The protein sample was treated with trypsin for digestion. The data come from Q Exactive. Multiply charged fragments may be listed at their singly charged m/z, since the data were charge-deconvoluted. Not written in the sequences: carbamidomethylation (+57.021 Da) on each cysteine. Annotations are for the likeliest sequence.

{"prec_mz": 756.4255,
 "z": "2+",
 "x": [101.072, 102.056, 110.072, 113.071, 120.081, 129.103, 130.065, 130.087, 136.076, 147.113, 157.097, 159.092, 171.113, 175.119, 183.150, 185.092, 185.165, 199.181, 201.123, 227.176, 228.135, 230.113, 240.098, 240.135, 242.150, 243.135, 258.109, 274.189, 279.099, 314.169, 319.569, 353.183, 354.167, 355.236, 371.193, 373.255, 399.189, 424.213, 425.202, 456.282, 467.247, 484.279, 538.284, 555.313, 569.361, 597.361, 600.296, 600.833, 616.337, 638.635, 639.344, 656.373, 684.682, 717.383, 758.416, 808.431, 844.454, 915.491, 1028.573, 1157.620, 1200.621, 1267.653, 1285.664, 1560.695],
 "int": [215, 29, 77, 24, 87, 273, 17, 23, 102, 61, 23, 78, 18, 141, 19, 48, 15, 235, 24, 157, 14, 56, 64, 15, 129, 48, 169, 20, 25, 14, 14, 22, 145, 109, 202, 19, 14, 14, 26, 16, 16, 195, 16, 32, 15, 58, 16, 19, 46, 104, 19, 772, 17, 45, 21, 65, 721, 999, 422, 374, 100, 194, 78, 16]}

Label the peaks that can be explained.
175.12 (y1), 274.19 (y2), 373.26 (y3), 656.37 (y6), 844.45 (y8), 915.49 (y9), 1028.57 (y10), 1157.62 (y11), 1285.66 (y12), 227.18 (b2), 355.24 (b3), 484.28 (b4), 597.36 (b5), 639.34 (y6-NH3), 1267.65 (y12-H2O), 467.25 (b4-NH3), 199.18 (a2), 456.28 (a4), 230.11 (int. QE-CO), 240.10 (int. QE-H2O), 242.15 (int. LQ), 243.14 (int. EL), 258.11 (int. QE), 314.17 (int. ELA), 353.18 (int. LQE-H2O), 371.19 (int. LQE), 101.07 (Q immonium), 102.06 (E immonium)

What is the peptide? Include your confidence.
LLQELASTPGEVVR (prob. 99%)

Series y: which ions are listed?
y1, y2, y3, y6, y8, y9, y10, y11 and y12.